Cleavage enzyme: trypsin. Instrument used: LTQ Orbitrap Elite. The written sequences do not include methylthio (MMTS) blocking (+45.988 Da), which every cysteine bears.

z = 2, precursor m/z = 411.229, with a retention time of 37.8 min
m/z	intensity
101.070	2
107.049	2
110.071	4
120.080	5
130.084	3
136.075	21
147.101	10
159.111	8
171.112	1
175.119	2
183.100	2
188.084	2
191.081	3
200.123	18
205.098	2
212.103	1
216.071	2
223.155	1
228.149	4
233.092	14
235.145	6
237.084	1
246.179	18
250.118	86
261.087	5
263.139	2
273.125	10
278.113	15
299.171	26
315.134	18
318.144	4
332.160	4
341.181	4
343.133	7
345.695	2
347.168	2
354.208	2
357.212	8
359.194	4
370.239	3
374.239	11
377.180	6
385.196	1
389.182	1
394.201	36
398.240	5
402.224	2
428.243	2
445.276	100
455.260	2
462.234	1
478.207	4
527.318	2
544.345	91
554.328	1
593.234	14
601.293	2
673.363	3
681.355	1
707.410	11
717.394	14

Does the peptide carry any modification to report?
No modifications to list.

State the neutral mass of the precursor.
820.443 Da, found by subtracting 1.00728 from the m/z and multiplying the difference by 2.

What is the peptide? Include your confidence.
NYVAQVK
Confidence in the match: confident, 98%

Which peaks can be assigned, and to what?
101.07 = Imm-Q, 130.08 = y1-NH3, 136.08 = Imm-Y, 171.11 = int(VA), 235.15 = int(YV-CO), 246.18 = y2, 250.12 = a2, 261.09 = b2-NH3, 263.14 = int(YV), 278.11 = b2, 299.17 = int(VAQ), 345.70 = y6-NH3++, 354.21 = y6++, 357.21 = y3-NH3, 374.24 = y3, 377.18 = b3, 398.24 = int(VAQV), 402.22 = precursor-H2O++, 445.28 = y4, 462.23 = int(YVAQ), 527.32 = y5-NH3, 544.35 = y5, 707.41 = y6